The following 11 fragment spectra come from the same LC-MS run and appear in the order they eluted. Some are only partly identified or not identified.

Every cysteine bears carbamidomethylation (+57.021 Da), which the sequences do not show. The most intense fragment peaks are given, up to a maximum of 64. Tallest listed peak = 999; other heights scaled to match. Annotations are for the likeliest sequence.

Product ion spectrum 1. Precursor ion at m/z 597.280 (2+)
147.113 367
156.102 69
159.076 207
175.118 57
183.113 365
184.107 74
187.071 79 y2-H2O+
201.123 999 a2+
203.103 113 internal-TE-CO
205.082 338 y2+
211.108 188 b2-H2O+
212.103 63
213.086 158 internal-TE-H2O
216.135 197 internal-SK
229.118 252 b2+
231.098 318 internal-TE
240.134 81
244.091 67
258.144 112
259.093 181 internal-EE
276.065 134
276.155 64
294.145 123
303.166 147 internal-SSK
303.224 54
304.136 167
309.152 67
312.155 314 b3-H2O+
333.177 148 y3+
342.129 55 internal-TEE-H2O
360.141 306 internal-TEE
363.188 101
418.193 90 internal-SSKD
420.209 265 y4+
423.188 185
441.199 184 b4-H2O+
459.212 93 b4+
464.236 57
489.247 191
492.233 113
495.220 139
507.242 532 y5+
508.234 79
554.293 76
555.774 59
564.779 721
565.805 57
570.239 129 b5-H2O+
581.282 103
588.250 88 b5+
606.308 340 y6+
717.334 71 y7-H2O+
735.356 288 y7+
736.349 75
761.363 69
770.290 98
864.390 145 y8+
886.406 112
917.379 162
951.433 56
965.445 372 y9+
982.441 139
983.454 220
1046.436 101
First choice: EVTEEVSSKDA, probability 0.99

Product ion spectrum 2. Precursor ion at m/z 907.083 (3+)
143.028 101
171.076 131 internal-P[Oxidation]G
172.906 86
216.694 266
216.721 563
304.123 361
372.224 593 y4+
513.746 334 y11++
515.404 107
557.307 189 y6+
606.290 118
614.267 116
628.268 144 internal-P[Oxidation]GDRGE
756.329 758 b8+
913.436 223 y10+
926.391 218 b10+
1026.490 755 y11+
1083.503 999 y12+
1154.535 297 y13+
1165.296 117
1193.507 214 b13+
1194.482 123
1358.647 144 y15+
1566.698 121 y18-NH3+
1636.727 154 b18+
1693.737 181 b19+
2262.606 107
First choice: GAP[Oxidation]GDRGEP[Oxidation]GPP[Oxidation]GPAGFAGP[Oxidation]P[Oxidation]GADGQPGAK, probability 0.35

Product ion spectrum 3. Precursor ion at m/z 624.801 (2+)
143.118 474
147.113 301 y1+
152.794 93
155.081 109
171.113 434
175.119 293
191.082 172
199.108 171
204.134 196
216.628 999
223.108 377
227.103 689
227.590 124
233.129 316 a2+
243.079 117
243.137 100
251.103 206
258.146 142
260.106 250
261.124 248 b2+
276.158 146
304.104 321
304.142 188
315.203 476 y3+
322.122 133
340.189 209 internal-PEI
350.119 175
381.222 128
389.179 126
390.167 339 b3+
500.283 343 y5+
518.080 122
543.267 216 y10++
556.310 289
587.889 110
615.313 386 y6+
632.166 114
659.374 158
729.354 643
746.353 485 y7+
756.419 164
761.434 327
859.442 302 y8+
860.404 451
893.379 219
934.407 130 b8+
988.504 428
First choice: YPEIMN[Deamidated]ANPAK, probability 0.90; YPEIMNAN[Deamidated]PAK, probability 0.05

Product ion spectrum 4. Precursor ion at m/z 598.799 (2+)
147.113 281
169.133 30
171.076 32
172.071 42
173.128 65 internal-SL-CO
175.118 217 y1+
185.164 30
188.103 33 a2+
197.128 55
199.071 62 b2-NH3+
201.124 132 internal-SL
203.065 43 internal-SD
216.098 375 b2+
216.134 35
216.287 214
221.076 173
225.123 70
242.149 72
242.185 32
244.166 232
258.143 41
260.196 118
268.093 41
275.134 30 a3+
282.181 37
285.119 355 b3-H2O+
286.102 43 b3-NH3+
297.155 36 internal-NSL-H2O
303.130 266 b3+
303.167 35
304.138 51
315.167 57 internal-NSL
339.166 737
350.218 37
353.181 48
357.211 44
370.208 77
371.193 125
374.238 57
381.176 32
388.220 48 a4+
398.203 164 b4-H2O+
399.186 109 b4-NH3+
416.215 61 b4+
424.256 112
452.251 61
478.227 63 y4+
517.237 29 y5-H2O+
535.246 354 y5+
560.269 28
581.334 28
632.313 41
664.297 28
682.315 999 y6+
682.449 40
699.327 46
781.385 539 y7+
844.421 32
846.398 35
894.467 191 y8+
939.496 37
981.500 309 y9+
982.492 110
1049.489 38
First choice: TNSLVFGTSDR, probability 0.99

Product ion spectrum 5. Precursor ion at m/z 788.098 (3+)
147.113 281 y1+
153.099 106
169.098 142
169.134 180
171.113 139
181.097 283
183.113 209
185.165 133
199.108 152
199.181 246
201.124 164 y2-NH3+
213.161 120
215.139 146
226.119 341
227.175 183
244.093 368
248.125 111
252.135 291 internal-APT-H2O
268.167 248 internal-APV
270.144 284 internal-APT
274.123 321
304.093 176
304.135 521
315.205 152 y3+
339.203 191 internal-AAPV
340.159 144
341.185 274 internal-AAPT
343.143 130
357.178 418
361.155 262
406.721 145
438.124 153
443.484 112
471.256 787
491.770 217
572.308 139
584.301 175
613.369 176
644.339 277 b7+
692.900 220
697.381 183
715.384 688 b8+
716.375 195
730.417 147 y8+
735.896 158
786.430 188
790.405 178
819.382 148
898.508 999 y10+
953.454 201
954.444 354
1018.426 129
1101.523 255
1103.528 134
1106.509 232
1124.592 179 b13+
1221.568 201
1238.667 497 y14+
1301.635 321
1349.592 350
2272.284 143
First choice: PSAFVAAAPVAAAPTAAPAATTAAPAK, probability 0.90

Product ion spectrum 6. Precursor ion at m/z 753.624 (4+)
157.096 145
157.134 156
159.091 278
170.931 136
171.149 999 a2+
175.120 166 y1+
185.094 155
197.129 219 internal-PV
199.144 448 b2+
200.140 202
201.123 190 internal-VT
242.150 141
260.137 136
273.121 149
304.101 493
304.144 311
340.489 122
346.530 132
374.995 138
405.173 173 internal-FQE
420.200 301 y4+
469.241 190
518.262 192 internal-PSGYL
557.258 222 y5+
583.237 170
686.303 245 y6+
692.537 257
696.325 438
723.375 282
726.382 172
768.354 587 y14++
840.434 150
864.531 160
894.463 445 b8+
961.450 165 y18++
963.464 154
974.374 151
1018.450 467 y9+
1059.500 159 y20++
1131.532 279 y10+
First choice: VVTSEQHIPVSAN[Deamidated]LPSGYLGFQEHGMGR, probability 0.90

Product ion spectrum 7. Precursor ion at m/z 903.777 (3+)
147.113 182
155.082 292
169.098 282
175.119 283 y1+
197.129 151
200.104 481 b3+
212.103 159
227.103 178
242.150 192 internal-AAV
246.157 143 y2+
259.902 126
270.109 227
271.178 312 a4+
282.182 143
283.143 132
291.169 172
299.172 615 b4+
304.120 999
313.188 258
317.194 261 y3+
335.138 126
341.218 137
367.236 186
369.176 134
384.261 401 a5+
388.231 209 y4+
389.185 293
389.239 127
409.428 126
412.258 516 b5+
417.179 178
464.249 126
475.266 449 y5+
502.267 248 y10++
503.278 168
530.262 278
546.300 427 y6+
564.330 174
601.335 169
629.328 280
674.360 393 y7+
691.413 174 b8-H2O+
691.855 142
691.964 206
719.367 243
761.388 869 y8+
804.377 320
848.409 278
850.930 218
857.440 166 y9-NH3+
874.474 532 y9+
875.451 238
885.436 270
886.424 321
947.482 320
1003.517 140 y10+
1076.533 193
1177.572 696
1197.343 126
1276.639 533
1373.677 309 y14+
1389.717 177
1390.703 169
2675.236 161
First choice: GAAVLPTVGEGYGYGPESELSQASAAAR via the M+1 peak, probability 0.99

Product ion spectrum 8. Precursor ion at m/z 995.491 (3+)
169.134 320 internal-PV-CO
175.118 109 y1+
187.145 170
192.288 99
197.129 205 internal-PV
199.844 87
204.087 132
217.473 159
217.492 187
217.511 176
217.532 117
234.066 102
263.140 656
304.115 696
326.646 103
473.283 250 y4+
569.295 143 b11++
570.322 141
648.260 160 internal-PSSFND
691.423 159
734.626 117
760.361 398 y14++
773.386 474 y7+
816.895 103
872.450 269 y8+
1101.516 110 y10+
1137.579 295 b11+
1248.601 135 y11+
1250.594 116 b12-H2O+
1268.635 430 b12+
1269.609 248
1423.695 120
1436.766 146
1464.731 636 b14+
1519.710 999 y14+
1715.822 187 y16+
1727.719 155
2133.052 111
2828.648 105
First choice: APLRESGPTLDMPVPSSFNDVGQDGQLR via the M+1 peak, probability 0.90

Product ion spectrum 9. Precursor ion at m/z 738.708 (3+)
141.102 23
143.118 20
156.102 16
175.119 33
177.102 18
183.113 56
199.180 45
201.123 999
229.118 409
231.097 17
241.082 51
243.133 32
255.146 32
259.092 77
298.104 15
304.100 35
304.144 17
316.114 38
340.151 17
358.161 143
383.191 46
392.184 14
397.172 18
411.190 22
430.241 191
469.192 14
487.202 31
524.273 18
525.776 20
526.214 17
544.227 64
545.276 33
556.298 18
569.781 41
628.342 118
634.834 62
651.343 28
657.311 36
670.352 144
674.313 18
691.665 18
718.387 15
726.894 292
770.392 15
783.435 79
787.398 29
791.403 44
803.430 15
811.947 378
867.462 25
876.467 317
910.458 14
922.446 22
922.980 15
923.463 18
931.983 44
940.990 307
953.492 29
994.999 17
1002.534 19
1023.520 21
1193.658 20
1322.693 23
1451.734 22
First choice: not identified

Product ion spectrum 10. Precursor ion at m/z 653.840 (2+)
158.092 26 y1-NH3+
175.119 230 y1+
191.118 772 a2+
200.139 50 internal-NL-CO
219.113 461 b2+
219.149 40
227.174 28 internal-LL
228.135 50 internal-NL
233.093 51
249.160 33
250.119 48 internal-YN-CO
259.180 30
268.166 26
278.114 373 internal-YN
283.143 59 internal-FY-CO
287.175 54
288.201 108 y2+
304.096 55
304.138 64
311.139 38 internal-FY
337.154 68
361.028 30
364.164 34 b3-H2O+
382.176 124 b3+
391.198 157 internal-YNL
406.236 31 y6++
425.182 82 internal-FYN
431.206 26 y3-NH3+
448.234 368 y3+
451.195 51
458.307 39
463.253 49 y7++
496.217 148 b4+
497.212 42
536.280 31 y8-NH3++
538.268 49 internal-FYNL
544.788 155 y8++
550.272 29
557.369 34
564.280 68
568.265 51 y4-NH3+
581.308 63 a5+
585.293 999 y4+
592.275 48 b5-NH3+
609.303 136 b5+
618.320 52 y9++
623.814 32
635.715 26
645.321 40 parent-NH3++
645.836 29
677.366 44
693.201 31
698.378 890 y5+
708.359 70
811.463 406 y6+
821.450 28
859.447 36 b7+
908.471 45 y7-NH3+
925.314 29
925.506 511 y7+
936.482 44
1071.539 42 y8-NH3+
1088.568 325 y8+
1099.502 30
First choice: AFYNLLHCLR, probability 0.99

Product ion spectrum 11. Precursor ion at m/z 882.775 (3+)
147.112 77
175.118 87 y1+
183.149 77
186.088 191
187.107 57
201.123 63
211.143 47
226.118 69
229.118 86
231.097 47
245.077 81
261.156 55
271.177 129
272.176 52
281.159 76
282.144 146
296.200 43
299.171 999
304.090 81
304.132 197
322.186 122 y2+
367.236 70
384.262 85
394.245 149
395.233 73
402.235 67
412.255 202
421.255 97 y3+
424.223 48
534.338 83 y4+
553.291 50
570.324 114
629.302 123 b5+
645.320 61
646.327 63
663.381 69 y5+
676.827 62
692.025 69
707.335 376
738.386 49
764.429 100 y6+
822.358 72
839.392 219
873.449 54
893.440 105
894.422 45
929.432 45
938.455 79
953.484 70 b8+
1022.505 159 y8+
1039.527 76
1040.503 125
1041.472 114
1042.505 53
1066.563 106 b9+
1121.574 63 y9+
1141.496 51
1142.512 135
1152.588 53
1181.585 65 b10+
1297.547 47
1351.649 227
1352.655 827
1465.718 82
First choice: FPQQQPQVIDVDEVEETEIVFR via the M+1 peak, probability 0.90

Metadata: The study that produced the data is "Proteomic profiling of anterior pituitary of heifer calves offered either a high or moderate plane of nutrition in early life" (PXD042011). The material is from Bos taurus. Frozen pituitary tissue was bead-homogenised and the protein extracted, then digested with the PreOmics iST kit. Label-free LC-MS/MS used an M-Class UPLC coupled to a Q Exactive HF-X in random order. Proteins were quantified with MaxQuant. Conditions of this sample: material: anterior pituitary; time: 21 weeks of age. The protein sample was treated with trypsin for digestion. MS2 fragmentation method: HCD.